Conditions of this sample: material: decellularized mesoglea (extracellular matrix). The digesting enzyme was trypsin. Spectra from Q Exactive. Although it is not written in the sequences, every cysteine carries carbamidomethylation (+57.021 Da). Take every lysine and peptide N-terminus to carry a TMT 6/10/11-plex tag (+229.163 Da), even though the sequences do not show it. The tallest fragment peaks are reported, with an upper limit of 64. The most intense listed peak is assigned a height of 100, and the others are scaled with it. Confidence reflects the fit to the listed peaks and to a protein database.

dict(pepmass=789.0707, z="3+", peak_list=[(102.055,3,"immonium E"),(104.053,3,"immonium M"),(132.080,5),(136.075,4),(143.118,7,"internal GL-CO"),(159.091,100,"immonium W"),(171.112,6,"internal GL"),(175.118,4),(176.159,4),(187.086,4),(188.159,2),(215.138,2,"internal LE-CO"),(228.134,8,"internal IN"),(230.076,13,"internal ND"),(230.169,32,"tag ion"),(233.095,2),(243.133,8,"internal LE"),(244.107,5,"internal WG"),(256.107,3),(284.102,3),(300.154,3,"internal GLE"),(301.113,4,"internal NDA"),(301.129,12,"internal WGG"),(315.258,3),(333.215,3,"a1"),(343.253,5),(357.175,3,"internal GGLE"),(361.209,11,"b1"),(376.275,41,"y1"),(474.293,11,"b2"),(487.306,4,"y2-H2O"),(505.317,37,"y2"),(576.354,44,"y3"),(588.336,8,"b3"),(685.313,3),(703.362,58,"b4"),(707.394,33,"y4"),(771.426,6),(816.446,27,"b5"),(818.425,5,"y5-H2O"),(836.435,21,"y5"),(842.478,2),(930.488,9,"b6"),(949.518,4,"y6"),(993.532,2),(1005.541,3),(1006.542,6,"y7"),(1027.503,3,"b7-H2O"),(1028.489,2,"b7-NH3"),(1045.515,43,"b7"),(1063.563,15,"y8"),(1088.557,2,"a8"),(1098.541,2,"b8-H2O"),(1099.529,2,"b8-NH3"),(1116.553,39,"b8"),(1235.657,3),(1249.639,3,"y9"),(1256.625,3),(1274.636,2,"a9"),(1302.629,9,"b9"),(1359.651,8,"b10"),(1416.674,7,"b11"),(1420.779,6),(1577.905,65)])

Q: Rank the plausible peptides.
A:
1. MINDINDAWGGLEMAEK: 99%